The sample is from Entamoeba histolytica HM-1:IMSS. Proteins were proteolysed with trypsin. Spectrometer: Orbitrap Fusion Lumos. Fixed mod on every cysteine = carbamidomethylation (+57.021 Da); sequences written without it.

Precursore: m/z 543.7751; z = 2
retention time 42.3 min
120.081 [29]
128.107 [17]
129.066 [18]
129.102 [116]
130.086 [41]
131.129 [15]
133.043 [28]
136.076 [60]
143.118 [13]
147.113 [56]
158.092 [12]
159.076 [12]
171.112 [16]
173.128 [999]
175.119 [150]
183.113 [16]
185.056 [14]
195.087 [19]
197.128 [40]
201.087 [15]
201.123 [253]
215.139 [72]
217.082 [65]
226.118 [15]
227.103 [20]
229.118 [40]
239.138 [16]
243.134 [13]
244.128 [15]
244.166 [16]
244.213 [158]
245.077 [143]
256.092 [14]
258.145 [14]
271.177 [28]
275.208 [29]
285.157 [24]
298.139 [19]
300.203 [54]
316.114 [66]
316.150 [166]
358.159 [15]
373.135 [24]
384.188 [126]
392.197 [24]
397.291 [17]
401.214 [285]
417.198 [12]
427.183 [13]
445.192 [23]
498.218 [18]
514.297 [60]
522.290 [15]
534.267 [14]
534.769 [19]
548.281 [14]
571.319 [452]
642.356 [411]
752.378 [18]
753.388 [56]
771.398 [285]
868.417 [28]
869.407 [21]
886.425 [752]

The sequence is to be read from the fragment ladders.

The neutral mass calculated from the precursor m/z 543.7751 and charge 2+ is 1085.536 Da.

y-ion ladder, read starting at the C-terminus, from H2O plus a proton (19.018):
y1 175.119: +156.101 = R
y3 401.214: +226.095 = perhaps E + P (order unknown)
y4 514.297: +113.083 = L/I
y5 571.319: +57.022 = G
y6 642.356: +71.037 = A
y7 771.398: +129.042 = E
y8 886.425: +115.027 = D
Remaining mass between the last y ion and MH+: 200.12 = perhaps L/I + S, or T + V (order unknown)

Take a proton (1.007) as the start and read the b series from the N-terminus:
b2 201.123: +200.116 = perhaps L/I + S, or T + V (order unknown)
b3 316.150: +115.027 = D
b4 445.192: +129.042 = E

Reading, N- to C-terminus: {200.116}DEAGL{226.095}R (unresolved stretches are given as masses). Read L as L or I.

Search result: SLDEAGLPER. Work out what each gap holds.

Gap 200.116 -> SL (200.116)
Gap 226.095 -> PE (226.095)
The peptide's calculated mass is 1085.535 Da.

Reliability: 99%
Marked peaks: 129.066 = internal AG | 143.118 = internal GL-CO | 158.092 = y1-NH3 | 171.112 = internal GL | 173.128 = a2 | 175.119 = y1 | 183.113 = b2-H2O | 201.087 = internal EA | 201.123 = b2 | 217.082 = internal DE-CO | 227.103 = internal PE | 229.118 = internal LD | 245.077 = internal DE | 298.139 = b3-H2O | 316.114 = internal DEA | 316.150 = b3 | 358.159 = internal LDE | 373.135 = internal DEAG | 384.188 = y3-NH3 | 401.214 = y3 | 417.198 = a4 | 427.183 = b4-H2O | 445.192 = b4 | 498.218 = b5-H2O | 514.297 = y4 | 534.769 = p-H2O²⁺ | 571.319 = y5 | 642.356 = y6 | 753.388 = y7-H2O | 771.398 = y7 | 868.417 = y8-H2O | 869.407 = y8-NH3 | 886.425 = y8